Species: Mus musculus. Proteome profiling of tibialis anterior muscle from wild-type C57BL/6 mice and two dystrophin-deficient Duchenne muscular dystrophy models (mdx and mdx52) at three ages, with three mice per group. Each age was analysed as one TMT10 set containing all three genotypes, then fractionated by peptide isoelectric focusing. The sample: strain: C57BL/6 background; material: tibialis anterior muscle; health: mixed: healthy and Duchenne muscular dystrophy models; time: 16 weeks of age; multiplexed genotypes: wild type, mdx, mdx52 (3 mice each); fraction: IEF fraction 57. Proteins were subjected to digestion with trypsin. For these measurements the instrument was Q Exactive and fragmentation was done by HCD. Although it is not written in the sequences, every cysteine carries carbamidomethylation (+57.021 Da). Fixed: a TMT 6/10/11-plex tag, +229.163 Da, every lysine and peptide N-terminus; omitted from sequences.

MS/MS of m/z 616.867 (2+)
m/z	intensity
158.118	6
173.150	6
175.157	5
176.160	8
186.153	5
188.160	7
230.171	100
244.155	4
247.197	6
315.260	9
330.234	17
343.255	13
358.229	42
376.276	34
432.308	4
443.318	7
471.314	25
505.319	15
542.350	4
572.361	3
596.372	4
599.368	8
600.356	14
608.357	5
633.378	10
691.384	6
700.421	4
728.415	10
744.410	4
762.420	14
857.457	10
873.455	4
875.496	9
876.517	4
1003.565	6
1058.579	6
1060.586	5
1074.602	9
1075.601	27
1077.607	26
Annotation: 230.171 [whole tag], 315.260 [a1], 343.255 [b1], 376.276 [y1], 443.318 [a2], 471.314 [b2], 505.319 [y2], 542.350 [b3], 599.368 [b4], 608.357 [p-17^2], 691.384 [y4], 700.421 [a5], 728.415 [b5], 744.410 [y5-18], 762.420 [y5], 857.457 [b6], 873.455 [y6-17]
Peptide: IQAGEEK
Certainty: very strong, 99%
Elemental formula: C48[13C]8H95N11[15N]2O17
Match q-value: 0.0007
From protein: Long-chain fatty acid transport protein 4 (Slc27a4, Q91VE0)
Taxon: Mus musculus
Stretches of unproven order: none